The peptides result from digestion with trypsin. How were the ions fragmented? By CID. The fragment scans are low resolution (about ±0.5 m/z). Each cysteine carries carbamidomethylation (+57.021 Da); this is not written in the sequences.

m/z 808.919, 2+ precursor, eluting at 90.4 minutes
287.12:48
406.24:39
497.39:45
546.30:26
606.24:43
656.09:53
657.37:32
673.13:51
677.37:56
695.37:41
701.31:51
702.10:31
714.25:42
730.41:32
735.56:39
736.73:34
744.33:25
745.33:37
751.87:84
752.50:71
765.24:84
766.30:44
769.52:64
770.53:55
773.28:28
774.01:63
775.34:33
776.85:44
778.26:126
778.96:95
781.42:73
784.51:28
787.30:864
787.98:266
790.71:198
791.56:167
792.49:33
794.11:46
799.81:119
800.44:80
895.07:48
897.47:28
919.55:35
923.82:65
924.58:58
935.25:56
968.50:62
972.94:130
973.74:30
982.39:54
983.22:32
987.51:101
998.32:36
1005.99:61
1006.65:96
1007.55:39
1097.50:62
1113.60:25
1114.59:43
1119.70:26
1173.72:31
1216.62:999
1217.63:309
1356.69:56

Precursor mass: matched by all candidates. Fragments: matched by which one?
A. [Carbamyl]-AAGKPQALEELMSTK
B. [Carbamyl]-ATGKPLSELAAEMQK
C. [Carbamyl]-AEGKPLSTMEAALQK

Best fit: B

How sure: 85%
Interpreted peaks: 406.24: y3 | 606.24: y5 | 673.13: y12(2+) | 677.37: y6 | 751.87: y14(2+) | 790.71: y7 | 799.81: parent-H2O(2+) | 919.55: y8 | 1006.65: y9 | 1007.55: y9 13C | 1119.70: y10 | 1216.62: y11 | 1217.63: y11 13C